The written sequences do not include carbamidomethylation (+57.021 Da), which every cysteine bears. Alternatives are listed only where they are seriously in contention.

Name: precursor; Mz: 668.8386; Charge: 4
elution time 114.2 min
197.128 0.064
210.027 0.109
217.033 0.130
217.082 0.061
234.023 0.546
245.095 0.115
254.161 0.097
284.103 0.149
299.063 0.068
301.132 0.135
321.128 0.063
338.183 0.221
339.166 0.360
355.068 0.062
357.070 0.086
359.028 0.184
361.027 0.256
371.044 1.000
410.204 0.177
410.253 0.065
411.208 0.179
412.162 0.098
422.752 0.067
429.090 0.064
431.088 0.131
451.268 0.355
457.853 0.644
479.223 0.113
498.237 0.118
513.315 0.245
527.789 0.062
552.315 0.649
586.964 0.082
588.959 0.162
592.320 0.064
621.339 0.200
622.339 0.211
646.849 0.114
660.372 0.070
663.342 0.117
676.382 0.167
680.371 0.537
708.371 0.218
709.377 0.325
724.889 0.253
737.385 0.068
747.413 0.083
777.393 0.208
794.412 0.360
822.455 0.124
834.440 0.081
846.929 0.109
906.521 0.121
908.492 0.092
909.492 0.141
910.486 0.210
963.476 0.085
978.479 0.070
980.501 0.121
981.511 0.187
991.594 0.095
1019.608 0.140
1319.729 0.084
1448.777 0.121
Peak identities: 338.183 is y2 +YR | 451.268 is y3 +L | 552.315 is y4 +T | 680.371 is y5 +Q | 794.412 is y6 +N | 980.501 is y7 +W | 410.253 is b4 | 906.521 is b9 | 1019.608 is b10 +L | 1319.729 is b12 +HY | 660.372 is b12^2 | 1448.777 is b13 +E | 724.889 is b13^2 | 846.929 is b15^2 +PM(+15.99) | 663.342 is y5-17 | 777.393 is y6-17 | 963.476 is y7-17
Top hit: GVPRPAITNLHYEPM(+15.99)WNQTLYR, probability 0.99
Mods: oxidation on M15 | Elemental formula: C121H182N34O33S | Calculated monoisotopic mass: 2671.3329 Da | Explained intensity: 31% | Cleavages seen: 11 of 21 | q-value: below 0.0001 | Protein match: Uncharacterized protein (LtaPh_1612200, A0A640KCQ4) | Position in protein: 168-189 | Organism: Leishmania tarentolae | Stretches of unproven order: G1-R4, P5-N9, H11-Y12, P14-M15, Y21-R22

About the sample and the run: The study's record names Leishmania tarentolae and Trypanosoma cruzi cruzi. The digestion used trypsin. Instrument used: Q Exactive.